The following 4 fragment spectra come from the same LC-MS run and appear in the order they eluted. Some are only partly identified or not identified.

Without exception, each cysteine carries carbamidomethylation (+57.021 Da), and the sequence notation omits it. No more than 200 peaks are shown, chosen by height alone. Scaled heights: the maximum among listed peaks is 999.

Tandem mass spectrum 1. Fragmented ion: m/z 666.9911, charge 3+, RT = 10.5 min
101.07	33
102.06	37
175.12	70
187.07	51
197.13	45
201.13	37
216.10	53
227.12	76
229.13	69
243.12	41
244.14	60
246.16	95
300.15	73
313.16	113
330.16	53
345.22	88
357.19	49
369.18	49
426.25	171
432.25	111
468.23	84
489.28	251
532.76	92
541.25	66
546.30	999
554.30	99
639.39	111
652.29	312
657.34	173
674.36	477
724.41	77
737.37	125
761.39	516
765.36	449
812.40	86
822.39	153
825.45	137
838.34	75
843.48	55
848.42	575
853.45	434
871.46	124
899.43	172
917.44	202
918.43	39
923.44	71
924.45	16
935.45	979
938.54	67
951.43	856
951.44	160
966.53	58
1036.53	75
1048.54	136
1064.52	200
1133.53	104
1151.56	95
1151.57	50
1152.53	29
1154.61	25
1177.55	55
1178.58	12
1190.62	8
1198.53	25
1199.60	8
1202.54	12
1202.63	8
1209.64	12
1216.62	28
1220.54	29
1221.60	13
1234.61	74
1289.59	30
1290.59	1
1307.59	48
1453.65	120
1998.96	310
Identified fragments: 175.12 [y1], 246.16 [y2], 345.22 [y3], 432.25 [y4], 489.28 [y5], 546.30 [y6], 674.36 [y7], 761.39 [y8], 848.42 [y9], 935.45 [y10], 468.23 [y10^2], 1048.54 [y11], 1234.61 [y13], 244.14 [b2], 652.29 [b5], 765.36 [b6], 822.39 [b7], 951.43 [b8], 1064.52 [b9], 532.76 [b9^2], 1151.56 [b10], 1453.65 [b13], 229.13 [y2-17], 657.34 [y7-17], 917.44 [y10-18], 227.12 [b2-17], 313.16 [b3-98], 426.25 [b4-98], 554.30 [b5-98], 724.41 [b7-98], 853.45 [b8-98], 966.53 [b9-98], 1133.53 [b10-18], 1307.59 [b12-18], 737.37 [a6], 923.44 [a8], 1036.53 [a9], 1998.96 [p], 187.07 [internal GE], 201.13 [internal IS], 216.10 [internal SQ], 102.06 [E immonium], 918.43 [y10-18 13C], 924.45 [a8 13C]
First choice: SRS[+79.9663]IQIGEISSSQGGSVAR (probable, 95%)

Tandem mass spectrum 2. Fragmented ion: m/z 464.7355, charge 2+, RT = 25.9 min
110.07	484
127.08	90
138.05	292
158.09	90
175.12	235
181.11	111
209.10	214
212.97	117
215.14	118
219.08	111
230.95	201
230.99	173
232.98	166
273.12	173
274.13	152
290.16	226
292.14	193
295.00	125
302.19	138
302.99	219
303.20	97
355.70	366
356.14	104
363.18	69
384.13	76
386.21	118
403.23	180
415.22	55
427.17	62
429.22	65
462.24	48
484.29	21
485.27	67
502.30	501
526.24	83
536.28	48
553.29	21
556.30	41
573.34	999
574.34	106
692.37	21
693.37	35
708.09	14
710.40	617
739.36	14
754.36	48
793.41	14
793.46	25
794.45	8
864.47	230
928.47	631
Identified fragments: 175.12 [y1], 403.23 [y3], 502.30 [y4], 573.34 [y5], 710.40 [y6], 355.70 [y6^2], 429.22 [y7^2], 219.08 [b2], 356.14 [b3], 427.17 [b4], 526.24 [b5], 754.36 [b7], 158.09 [y1-17], 273.12 [y2-17], 386.21 [y3-17], 484.29 [y4-18], 485.27 [y4-17], 693.37 [y6-17], 292.14 [b3-64], 363.18 [b4-64], 462.24 [b5-64], 928.47 [p], 181.11 [internal HA-28], 209.10 [internal HA], 110.07 [H immonium], 574.34 [y5 13C]
First choice: AM[+15.9949]HAVLDR (possible, 50%); else AM[+15.9949]HAVIDR (possible, 50%)

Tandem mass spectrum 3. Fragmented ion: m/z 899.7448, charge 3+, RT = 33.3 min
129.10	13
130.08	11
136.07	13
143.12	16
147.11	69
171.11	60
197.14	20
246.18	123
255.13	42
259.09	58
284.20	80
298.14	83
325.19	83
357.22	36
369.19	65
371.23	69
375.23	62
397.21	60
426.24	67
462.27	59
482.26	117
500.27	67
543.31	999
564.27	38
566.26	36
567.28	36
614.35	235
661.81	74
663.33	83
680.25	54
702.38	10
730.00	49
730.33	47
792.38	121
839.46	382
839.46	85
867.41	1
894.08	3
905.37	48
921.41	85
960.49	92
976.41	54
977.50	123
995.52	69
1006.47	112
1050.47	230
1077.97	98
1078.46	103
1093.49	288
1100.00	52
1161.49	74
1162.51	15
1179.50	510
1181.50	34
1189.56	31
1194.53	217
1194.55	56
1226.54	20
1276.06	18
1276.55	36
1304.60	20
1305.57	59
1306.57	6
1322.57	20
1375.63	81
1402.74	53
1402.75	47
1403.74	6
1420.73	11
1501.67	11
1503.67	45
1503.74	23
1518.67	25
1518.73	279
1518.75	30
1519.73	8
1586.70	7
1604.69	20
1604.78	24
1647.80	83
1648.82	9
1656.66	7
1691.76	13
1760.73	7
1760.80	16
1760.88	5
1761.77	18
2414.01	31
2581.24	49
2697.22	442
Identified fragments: 147.11 [y1], 246.18 [y2], 375.23 [y3], 543.31 [y5], 614.35 [y6], 839.46 [y8], 1006.47 [y9], 1093.49 [y10], 1194.53 [y11], 661.81 [y12^2], 1518.73 [y14], 1647.80 [y15], 2414.01 [y21], 171.11 [b2], 284.20 [b3], 371.23 [b4], 500.27 [b5], 663.33 [b6], 792.38 [b7], 921.41 [b8], 1050.47 [b9], 1179.50 [b10], 1276.55 [b11], 1375.63 [b12], 1503.67 [b13], 1691.76 [b15], 130.08 [y1-17], 995.52 [y10-98], 1304.60 [y12-18], 1305.57 [y12-17], 1420.73 [y14-98], 1501.67 [y14-17], 482.26 [b5-18], 1161.49 [b10-18], 1586.70 [b14-18], 1760.80 [b16-98], 143.12 [a2], 894.08 [p-17^3], 2697.22 [p], 259.09 [internal EE], 298.14 [internal PAE], 325.19 [internal PVQ], 397.21 [internal PAEV], 426.24 [internal PVQT], 136.07 [Y immonium], 1306.57 [y12-17 13C], 1519.73 [y14 13C]
First choice: AVISEYEEEEPVQTSS[+79.9663]PQAPAEVK (confident, 98%)

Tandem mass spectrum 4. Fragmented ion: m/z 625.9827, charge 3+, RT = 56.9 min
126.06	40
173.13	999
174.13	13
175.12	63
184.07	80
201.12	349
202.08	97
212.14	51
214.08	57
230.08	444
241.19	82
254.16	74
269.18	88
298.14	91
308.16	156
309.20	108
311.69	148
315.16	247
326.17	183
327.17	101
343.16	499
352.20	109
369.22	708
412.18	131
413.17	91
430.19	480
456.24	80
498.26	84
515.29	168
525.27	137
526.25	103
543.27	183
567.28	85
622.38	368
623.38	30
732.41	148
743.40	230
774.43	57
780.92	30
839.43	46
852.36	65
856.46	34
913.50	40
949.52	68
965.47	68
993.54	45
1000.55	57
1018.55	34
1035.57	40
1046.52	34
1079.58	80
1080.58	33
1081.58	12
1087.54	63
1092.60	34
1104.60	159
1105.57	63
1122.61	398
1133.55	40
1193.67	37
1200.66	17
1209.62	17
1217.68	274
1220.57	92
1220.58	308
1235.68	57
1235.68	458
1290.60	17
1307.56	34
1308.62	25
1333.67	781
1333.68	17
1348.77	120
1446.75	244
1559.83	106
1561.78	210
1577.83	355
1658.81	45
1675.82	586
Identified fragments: 175.12 [y1], 369.22 [y3], 622.38 [y5], 311.69 [y5^2], 1046.52 [y9], 1133.55 [y10], 567.28 [y10^2], 1220.58 [y11], 1333.67 [y12], 1446.75 [y13], 1561.78 [y14], 1675.82 [y15], 201.12 [b2], 315.16 [b3], 430.19 [b4], 543.27 [b5], 743.40 [b7], 1000.55 [b10], 254.16 [y2-18], 352.20 [y3-17], 1035.57 [y10-98], 1122.61 [y11-98], 1235.68 [y12-98], 1348.77 [y13-98], 732.41 [y14-98^2], 1577.83 [y15-98], 1658.81 [y15-17], 298.14 [b3-17], 412.18 [b4-18], 413.17 [b4-17], 525.27 [b5-18], 526.25 [b5-17], 173.13 [a2], 515.29 [a5], 202.08 [internal ND-28], 230.08 [internal ND], 343.16 [internal LND], 456.24 [internal LNDI], 174.13 [a2 13C], 623.38 [y5 13C]
First choice: SLNDIISSGLSS[+79.9663]PRPPR (likely, 75%); else SLNDIISS[+79.9663]GLSSPRPPR (unlikely, 10%); else SLNDIISSGLS[+79.9663]SPRPPR (unlikely, 5%); else SINDIISSGLS[+79.9663]SPRPPR (unlikely, 5%)

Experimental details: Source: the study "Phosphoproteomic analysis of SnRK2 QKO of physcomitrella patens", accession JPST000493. Recorded for this sample: organism: Physcomitrella patens. Protein cleavage by trypsin. The instrument in this experiment was TripleTOF 5600.